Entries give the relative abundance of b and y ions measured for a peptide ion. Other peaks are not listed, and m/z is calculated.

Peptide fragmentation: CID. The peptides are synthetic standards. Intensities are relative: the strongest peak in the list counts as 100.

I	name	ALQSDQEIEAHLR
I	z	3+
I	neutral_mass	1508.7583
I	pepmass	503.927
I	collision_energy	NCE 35
mz | intensity | annotation
185.128 | 8.0 | b2
313.187 | 4.0 | b3
369.716 | 2.0 | y6^2
425.262 | 2.0 | y3
434.238 | 1.0 | y7^2
555.781 | 5.0 | y9^2
599.297 | 33.0 | y10^2
625.342 | 1.0 | y5
663.326 | 100.0 | y11^2
668.331 | 2.0 | b12^2
END

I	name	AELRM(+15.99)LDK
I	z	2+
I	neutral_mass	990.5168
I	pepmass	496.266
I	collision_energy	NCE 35
mz | intensity | annotation
147.113 | 10.1 | y1
201.087 | 16.5 | b2
261.633 | 2.5 | y4^2
262.140 | 6.3 | y2
314.171 | 5.1 | b3
339.684 | 2.5 | y5^2
365.699 | 2.5 | b6^2
375.224 | 1.3 | y3
396.226 | 100.0 | y6^2
423.213 | 8.9 | b7^2
460.747 | 8.9 | y7^2
470.272 | 7.6 | b4
522.259 | 3.8 | y4
617.308 | 5.1 | b5
678.360 | 10.1 | y5
730.392 | 13.9 | b6
791.444 | 20.3 | y6
845.419 | 49.4 | b7
END

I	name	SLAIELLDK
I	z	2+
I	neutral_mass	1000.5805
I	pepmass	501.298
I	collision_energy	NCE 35
mz | intensity | annotation
201.123 | 28.0 | b2
262.140 | 8.0 | y2
272.160 | 14.0 | b3
375.224 | 4.0 | y3
385.245 | 10.0 | b4
401.239 | 5.0 | y7^2
488.308 | 6.0 | y4
514.287 | 2.0 | b5
617.350 | 25.0 | y5
627.371 | 4.0 | b6
730.435 | 26.0 | y6
740.455 | 6.0 | b7
801.472 | 100.0 | y7
855.482 | 3.0 | b8
END

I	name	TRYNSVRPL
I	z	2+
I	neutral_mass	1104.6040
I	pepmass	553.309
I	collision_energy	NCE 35
mz | intensity | annotation
229.155 | 17.7 | y2
258.156 | 6.3 | b2
343.203 | 1.3 | y6^2
385.256 | 5.1 | y3
421.219 | 1.3 | b3
439.236 | 100.0 | b7^2
484.324 | 6.3 | y4
487.762 | 10.1 | b8^2
502.785 | 3.8 | y8^2
535.262 | 12.7 | b4
571.356 | 7.6 | y5
622.294 | 5.1 | b5
685.399 | 11.4 | y6
721.363 | 12.7 | b6
848.462 | 32.9 | y7
877.464 | 3.8 | b7
END

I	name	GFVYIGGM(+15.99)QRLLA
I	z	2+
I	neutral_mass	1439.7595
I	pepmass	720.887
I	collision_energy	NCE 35
mz | intensity | annotation
304.166 | 4.0 | b3
467.229 | 7.0 | b4
472.324 | 3.0 | y4
487.776 | 1.0 | y9^2
563.279 | 22.0 | b10^2
569.308 | 8.0 | y10^2
580.313 | 14.0 | b5
600.383 | 5.0 | y5
618.842 | 7.0 | y11^2
619.821 | 64.0 | b11^2
637.334 | 5.0 | b6
676.363 | 100.0 | b12^2
692.376 | 6.0 | y12^2
694.356 | 4.0 | b7
747.418 | 3.0 | y6
804.440 | 9.0 | y7
841.391 | 4.0 | b8
861.461 | 37.0 | y8
969.450 | 3.0 | b9
974.545 | 11.0 | y9
1125.551 | 5.0 | b10
1137.609 | 6.0 | y10
1238.635 | 9.0 | b11
END

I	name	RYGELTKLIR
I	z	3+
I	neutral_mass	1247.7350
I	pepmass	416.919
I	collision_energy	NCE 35
mz | intensity | annotation
175.119 | 17.0 | y1
201.147 | 5.0 | y3^2
265.195 | 12.0 | y4^2
288.203 | 24.0 | y2
310.164 | 2.0 | b5^2
315.719 | 20.0 | y5^2
320.172 | 3.0 | b2
360.687 | 10.0 | b6^2
372.261 | 39.0 | y6^2
377.193 | 5.0 | b3
401.287 | 100.0 | y3
436.782 | 2.0 | y7^2
465.293 | 2.0 | y8^2
481.277 | 7.0 | b8^2
506.236 | 67.0 | b4
529.382 | 44.0 | y4
537.819 | 4.0 | b9^2
546.824 | 6.0 | y9^2
619.320 | 34.0 | b5
630.430 | 18.0 | y5
720.367 | 22.0 | b6
848.462 | 3.0 | b7
END

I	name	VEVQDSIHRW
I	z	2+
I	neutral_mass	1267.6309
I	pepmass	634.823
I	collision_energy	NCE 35
mz | intensity | annotation
205.097 | 1.0 | y1
229.118 | 24.0 | b2
328.187 | 9.0 | b3
361.198 | 40.0 | y2
407.204 | 2.0 | y6^2
454.727 | 1.0 | b8^2
456.245 | 3.0 | b4
471.233 | 9.0 | y7^2
498.257 | 49.0 | y3
520.767 | 100.0 | y8^2
532.778 | 76.0 | b9^2
571.272 | 10.0 | b5
585.289 | 15.0 | y9^2
611.341 | 20.0 | y4
658.304 | 2.0 | b6
698.373 | 44.0 | y5
771.388 | 4.0 | b7
813.400 | 51.0 | y6
908.447 | 23.0 | b8
941.459 | 33.0 | y7
1040.527 | 21.0 | y8
1064.548 | 3.0 | b9
END

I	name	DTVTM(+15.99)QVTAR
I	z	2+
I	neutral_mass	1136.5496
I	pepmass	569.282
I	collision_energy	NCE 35
mz | intensity | annotation
175.119 | 8.3 | y1
217.082 | 6.9 | b2
246.156 | 20.8 | y2
316.150 | 6.9 | b3
347.204 | 86.1 | y3
361.187 | 2.8 | y6^2
411.711 | 31.9 | y7^2
417.198 | 15.3 | b4
446.272 | 22.2 | y4
461.245 | 90.3 | y8^2
511.769 | 6.9 | y9^2
574.331 | 9.7 | y5
692.292 | 9.7 | b6
721.366 | 34.7 | y6
791.360 | 45.8 | b7
822.414 | 100.0 | y7
892.408 | 15.3 | b8
921.482 | 12.5 | y8
963.445 | 8.3 | b9
END

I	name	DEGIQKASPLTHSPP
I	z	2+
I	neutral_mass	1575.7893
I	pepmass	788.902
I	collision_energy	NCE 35
mz | intensity | annotation
245.077 | 3.1 | b2
300.155 | 7.3 | y3
302.098 | 6.2 | b3
371.690 | 8.3 | b7^2
415.182 | 6.2 | b4
418.219 | 2.1 | y8^2
437.214 | 5.2 | y4
453.738 | 6.2 | y9^2
517.785 | 3.1 | y10^2
520.275 | 5.2 | b10^2
538.262 | 6.2 | y5
543.241 | 9.4 | b5
570.798 | 3.1 | b11^2
581.814 | 3.1 | y11^2
638.356 | 8.3 | y12^2
639.328 | 7.3 | b12^2
666.867 | 25.0 | y13^2
671.336 | 11.5 | b6
682.844 | 40.6 | b13^2
731.370 | 100.0 | b14^2
742.373 | 14.6 | b7
748.399 | 24.0 | y7
829.405 | 15.6 | b8
835.431 | 8.3 | y8
906.468 | 12.5 | y9
926.458 | 12.5 | b9
1034.563 | 10.4 | y10
1039.542 | 12.5 | b10
1140.589 | 9.4 | b11
1162.621 | 7.3 | y11
1275.706 | 2.1 | y12
1277.648 | 15.6 | b12
1332.727 | 1.0 | y13
1364.680 | 76.0 | b13
END

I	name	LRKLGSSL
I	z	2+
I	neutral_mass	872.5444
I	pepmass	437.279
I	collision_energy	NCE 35
mz | intensity | annotation
132.102 | 2.0 | y1
219.134 | 10.0 | y2
270.192 | 7.0 | b2
306.166 | 2.0 | y3
328.216 | 5.0 | b6^2
363.187 | 16.0 | y4
371.732 | 21.0 | b7^2
380.737 | 100.0 | y7^2
398.287 | 5.0 | b3
476.271 | 2.0 | y5
511.371 | 11.0 | b4
568.393 | 8.0 | b5
604.366 | 7.0 | y6
655.425 | 7.0 | b6
742.457 | 4.0 | b7
760.468 | 4.0 | y7
END

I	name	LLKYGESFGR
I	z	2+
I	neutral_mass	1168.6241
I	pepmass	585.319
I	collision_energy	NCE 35
mz | intensity | annotation
175.119 | 2.0 | y1
227.175 | 3.0 | b2
232.140 | 2.0 | y2
288.181 | 1.0 | b5^2
355.270 | 5.0 | b3
379.209 | 2.0 | y3
466.241 | 11.0 | y4
469.753 | 1.0 | b8^2
472.235 | 100.0 | y8^2
498.263 | 1.0 | b9^2
518.334 | 22.0 | b4
528.777 | 32.0 | y9^2
595.283 | 4.0 | y5
652.305 | 39.0 | y6
704.398 | 6.0 | b6
791.430 | 2.0 | b7
815.368 | 79.0 | y7
938.498 | 2.0 | b8
943.463 | 18.0 | y8
995.520 | 8.0 | b9
END

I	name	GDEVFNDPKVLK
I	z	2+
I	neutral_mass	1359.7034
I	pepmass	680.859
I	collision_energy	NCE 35
mz | intensity | annotation
260.197 | 6.0 | y2
302.098 | 14.0 | b3
359.265 | 6.0 | y3
401.167 | 11.0 | b4
407.245 | 1.0 | y7^2
480.779 | 11.0 | y8^2
487.360 | 2.0 | y4
501.730 | 3.0 | b9^2
530.313 | 18.0 | y9^2
548.235 | 7.0 | b5
551.264 | 2.0 | b10^2
584.413 | 100.0 | y5
594.835 | 43.0 | y10^2
607.806 | 5.0 | b11^2
652.348 | 13.0 | y11^2
662.278 | 12.0 | b6
699.440 | 14.0 | y6
777.305 | 28.0 | b7
813.483 | 43.0 | y7
874.358 | 2.0 | b8
960.551 | 80.0 | y8
1002.453 | 3.0 | b9
1059.620 | 8.0 | y9
1101.521 | 15.0 | b10
1214.605 | 16.0 | b11
END